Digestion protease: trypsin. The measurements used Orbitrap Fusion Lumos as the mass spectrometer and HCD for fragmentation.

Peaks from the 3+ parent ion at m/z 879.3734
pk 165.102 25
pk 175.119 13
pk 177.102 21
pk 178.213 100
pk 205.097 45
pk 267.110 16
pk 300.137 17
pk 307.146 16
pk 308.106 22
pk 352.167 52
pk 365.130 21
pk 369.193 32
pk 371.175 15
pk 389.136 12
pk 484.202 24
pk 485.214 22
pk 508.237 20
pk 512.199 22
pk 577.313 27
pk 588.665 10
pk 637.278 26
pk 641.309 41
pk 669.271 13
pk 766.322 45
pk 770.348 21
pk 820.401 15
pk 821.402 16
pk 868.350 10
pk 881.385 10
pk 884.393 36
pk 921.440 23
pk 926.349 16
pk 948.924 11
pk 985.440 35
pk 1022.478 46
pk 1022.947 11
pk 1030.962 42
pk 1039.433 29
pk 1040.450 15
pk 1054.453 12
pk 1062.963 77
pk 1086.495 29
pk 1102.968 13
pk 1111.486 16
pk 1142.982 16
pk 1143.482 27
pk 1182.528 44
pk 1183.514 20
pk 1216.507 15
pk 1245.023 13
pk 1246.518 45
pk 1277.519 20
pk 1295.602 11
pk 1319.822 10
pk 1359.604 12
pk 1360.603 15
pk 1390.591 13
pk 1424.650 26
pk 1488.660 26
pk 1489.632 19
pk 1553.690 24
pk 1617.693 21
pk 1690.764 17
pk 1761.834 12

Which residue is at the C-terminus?
Arginine (R)

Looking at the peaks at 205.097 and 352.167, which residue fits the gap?
Spacing 147.070 -> phenylalanine (F), residue mass 147.068.

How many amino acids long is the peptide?
A total of 22 residues.

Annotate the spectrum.
y1 +R (175.119), y3 +M[+15.9949]Y (485.214), y5 +GV (641.309), y6 +E (770.348), y7 +N (884.393), y8 +T (985.440), y9 +T (1086.495), y10 +C[+57.0215] (1246.518), y11 +I (1359.604), y12 +E (1488.660), y13 +E (1617.693), y16++ +AAH (948.924), y18++ +PM (1062.963), y19++ +C[+57.0215] (1142.982), y20++ +F (1216.507), y21++ +G (1245.023), b2 +FG (205.097), b3 +F (352.167), b4 +C[+57.0215] (512.199), b11 (1277.519), b12 +I (1390.591), y5-CH4SO (577.313), y7-CH4SO (820.401), y8-CH4SO (921.440), y10-CH4SO (1182.528), y11-CH4SO (1295.602), y12-CH4SO (1424.650), y13-CH4SO (1553.690), y18-CH4SO++ (1030.962), y18-NH3++ (1054.453), a2 (177.102), a4 (484.202), internal PMA (300.137), internal GFC[+57.0215] (365.130), internal PMAA (371.175), internal PMAAH (508.237), internal PMAAHE (637.278), y7-CH4SO 13C (821.402), y19++ 13C (1143.482), y11 13C (1360.603)

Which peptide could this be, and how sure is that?
FGFC[+57.0215]PMAAHEEIC[+57.0215]TTNEGVM[+15.9949]YR - 99%

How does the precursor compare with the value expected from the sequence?
The calculated value is m/z 879.3727, and the resulting error is +0.8 ppm.

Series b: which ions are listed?
b2, b3, b4, b11 and b12.

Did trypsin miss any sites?
Count: 0.

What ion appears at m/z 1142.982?
m/z 1142.982 is y19++: the last 19 residues (CPMAAHEEICTTNEGVMYR), charge 2+.